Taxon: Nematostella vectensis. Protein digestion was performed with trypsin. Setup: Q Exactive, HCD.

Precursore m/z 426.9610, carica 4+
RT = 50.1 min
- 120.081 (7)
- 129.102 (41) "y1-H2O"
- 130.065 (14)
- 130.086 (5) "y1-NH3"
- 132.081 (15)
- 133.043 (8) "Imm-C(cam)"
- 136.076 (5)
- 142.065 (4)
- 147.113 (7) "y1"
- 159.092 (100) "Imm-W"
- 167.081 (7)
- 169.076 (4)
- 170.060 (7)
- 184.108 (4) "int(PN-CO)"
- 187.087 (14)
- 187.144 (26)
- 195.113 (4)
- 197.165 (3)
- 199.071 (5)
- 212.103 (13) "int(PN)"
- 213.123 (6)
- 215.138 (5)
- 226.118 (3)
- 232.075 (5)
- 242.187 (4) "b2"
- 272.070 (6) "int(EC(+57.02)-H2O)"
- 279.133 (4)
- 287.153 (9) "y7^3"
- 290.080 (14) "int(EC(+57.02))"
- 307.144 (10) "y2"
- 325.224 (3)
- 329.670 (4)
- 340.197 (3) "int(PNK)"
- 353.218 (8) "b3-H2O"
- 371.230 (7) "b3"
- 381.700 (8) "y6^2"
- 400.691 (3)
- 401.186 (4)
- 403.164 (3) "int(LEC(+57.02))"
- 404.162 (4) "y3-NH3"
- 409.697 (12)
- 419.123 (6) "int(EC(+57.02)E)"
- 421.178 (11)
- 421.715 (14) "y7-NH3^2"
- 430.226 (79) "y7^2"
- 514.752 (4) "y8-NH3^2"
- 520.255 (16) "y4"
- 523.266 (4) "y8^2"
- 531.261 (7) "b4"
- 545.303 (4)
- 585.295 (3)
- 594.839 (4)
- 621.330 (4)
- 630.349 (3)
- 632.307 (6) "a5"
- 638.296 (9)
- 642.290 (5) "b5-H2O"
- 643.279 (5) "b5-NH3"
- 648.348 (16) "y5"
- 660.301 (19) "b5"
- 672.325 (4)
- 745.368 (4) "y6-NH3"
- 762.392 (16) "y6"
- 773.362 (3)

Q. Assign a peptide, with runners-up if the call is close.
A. KLEC(+57.02)EWPNKVNC(+57.02)K (secure)